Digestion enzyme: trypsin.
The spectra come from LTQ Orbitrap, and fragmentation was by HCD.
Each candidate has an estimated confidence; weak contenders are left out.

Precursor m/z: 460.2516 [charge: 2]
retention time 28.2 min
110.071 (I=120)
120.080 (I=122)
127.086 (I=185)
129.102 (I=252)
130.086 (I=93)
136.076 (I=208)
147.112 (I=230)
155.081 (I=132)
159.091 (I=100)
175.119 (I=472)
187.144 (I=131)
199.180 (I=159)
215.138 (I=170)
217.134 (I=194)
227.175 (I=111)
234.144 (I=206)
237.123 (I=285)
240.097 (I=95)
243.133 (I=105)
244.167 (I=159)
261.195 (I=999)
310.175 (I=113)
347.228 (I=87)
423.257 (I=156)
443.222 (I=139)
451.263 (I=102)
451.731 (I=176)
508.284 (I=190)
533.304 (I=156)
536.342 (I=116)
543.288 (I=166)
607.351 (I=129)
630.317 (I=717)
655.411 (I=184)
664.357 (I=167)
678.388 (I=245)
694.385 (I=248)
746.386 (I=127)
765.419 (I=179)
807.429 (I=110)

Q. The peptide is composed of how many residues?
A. The peptide has 9 residues.

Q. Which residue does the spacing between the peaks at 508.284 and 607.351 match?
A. Difference 99.067, in line with valine (V) (residue mass 99.068).

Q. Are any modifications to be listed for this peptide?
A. The answer is no.

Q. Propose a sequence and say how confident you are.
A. GPASVLYGR, 99%

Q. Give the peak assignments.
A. 175.12 -> y1 +R | 508.28 -> y4 +LYG | 607.35 -> y5 +V | 694.39 -> y6 +S | 765.42 -> y7 +A | 155.08 -> b2 +GP | 127.09 -> a2 | 451.73 -> precursor-NH3(2+) | 136.08 -> Y immonium

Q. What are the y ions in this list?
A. y1, y4, y5, y6 and y7.

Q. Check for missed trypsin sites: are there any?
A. Count: 0.

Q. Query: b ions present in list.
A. b2.